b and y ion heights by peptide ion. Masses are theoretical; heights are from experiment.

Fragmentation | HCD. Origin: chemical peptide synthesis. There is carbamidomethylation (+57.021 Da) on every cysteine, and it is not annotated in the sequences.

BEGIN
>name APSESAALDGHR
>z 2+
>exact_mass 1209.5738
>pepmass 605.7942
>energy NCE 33
826.4166: 100 (y8)
1042.4912: 97 (y10)
369.1993: 96 (y3)
570.2756: 82 (y11++)
597.3104: 73 (y5)
668.3475: 65 (y6)
169.0972: 50 (b2)
739.3846: 49 (y7)
955.4592: 49 (y9)
484.2263: 39 (y4)
175.1190: 32 (y1)
256.1292: 23 (b3)
385.1718: 23 (b4)
370.1959: 20 (y7++)
478.2332: 17 (y9++)
472.2038: 17 (b5)
543.2409: 10 (b6)
521.7493: 7 (y10++)
614.2780: 4 (b7)
413.7119: 4 (y8++)
1139.5439: 3 (y11)
312.1779: 3 (y2)
842.3890: 3 (b9)
END

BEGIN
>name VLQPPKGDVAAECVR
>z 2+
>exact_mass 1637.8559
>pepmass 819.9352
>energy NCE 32
649.8297: 100 (y12++)
1298.6521: 35 (y12)
1201.5994: 18 (y11)
976.4517: 16 (y9)
601.3033: 16 (y11++)
213.1598: 10 (b2)
804.4033: 10 (y7)
341.2183: 6 (b3)
552.7770: 6 (y10++)
175.1190: 5 (y1)
1104.5466: 5 (y10)
634.2977: 4 (y5)
434.2180: 4 (y3)
919.4302: 3 (y8)
563.2606: 2 (y4)
713.8590: 2 (y13++)
END

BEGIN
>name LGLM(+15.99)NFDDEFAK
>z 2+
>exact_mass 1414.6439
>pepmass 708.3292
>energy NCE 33
985.4261: 100 (y8)
724.3148: 87 (y6)
871.3832: 60 (y7)
218.1499: 58 (y2)
365.2183: 51 (y3)
147.1128: 45 (y1)
284.1969: 44 (b3)
609.2878: 44 (y5)
494.2609: 40 (y4)
1132.4615: 38 (y9)
171.1128: 31 (b2)
431.2323: 30 (b4)
566.7344: 25 (y9++)
1302.5671: 12 (y11)
623.2764: 8 (y10++)
1051.4401: 7 (b9)
545.2752: 4 (b5)
1245.5457: 3 (y10)
692.3436: 3 (b6)
807.3705: 3 (b7)
651.7872: 2 (y11++)
END

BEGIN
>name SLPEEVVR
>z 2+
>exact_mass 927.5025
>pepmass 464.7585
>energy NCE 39
631.3409: 100 (y5)
728.3937: 79 (y6)
502.2984: 68 (y4)
175.1190: 35 (y1)
364.7005: 25 (y6++)
373.2558: 22 (y3)
201.1234: 10 (b2)
274.1874: 8 (y2)
427.2187: 6 (b4)
END

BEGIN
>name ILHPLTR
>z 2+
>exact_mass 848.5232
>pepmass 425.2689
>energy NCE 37
486.3035: 100 (y4)
175.1190: 35 (y1)
623.3624: 15 (y5)
312.1848: 9 (y5++)
364.2343: 9 (b3)
389.2507: 6 (y3)
243.6554: 5 (y4++)
276.1666: 4 (y2)
736.4464: 3 (y6)
227.1754: 1 (b2)
368.7269: 1 (y6++)
END

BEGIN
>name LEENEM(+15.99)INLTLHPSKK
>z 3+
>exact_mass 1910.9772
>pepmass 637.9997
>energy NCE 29
835.4326: 100 (y14++)
243.1339: 76 (b2)
459.2926: 68 (y4)
899.9538: 35 (y15++)
810.4832: 33 (y7)
1037.6102: 32 (y9)
147.1128: 32 (y1)
770.9113: 28 (y13++)
649.3685: 21 (y11++)
596.3515: 21 (y5)
519.3087: 18 (y9++)
575.8508: 14 (y10++)
713.8898: 13 (y12++)
709.4355: 12 (y6)
923.5673: 11 (y8)
1150.6942: 9 (y10)
372.1765: 9 (b3)
362.2398: 7 (y3)
298.6794: 5 (y5++)
462.2873: 5 (y8++)
883.4431: 5 (b15++)
275.2078: 5 (y2)
END

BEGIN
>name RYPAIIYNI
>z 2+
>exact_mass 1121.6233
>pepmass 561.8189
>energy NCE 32
714.4297: 100 (b6)
601.3456: 90 (b5)
877.4930: 33 (b7)
246.1448: 21 (y2)
488.2616: 17 (b4)
991.5359: 17 (b8)
132.1019: 9 (y1)
409.2082: 4 (y3)
320.1717: 3 (b2)
357.7185: 2 (b6++)
END